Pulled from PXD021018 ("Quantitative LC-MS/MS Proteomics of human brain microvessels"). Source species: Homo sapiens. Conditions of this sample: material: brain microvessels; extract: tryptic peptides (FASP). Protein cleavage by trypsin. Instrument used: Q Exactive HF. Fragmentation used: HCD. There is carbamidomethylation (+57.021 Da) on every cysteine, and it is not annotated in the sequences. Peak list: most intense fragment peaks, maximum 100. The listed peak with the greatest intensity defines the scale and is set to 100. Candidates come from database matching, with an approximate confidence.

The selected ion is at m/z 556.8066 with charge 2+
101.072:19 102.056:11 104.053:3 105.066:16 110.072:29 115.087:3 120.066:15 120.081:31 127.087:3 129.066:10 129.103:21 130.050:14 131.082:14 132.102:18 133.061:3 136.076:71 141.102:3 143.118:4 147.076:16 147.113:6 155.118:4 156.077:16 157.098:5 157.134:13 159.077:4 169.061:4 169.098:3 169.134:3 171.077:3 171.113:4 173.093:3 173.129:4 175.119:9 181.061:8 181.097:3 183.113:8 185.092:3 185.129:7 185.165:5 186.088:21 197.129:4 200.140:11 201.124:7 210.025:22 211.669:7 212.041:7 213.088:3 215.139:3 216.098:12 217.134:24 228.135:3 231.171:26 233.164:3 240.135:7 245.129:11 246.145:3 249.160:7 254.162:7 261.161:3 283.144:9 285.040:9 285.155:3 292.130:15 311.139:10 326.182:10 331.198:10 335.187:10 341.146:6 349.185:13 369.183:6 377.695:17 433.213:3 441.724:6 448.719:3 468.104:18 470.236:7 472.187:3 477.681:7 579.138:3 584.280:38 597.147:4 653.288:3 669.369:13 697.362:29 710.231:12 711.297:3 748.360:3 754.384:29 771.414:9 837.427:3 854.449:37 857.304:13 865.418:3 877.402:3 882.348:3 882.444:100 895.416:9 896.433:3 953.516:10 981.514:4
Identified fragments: immonium Q = 101.072; immonium E = 102.056; y1 = 132.102; y2 = 231.171; b2 = 254.162; internal-NLG = 285.155; b6^2+ = 349.185; b7-NH3^2+ = 369.183; b7^2+ = 377.695; b8-NH3^2+ = 433.213; b8^2+ = 441.724; b4 = 470.236; b5 = 584.280; a6 = 669.369; b6 = 697.362; b7 = 754.384; a8 = 854.449; b8-NH3 = 865.418; b8 = 882.444; a9 = 953.516; b9 = 981.514
Rank 1: RPSENLGQVL 99%
PTMs: none
Mass error: +0.1 ppm
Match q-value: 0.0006
Protein match: Transmembrane 9 superfamily member 2 (TM9SF2, Q99805)
Residues the ladder does not order: R1-P2, S3-E4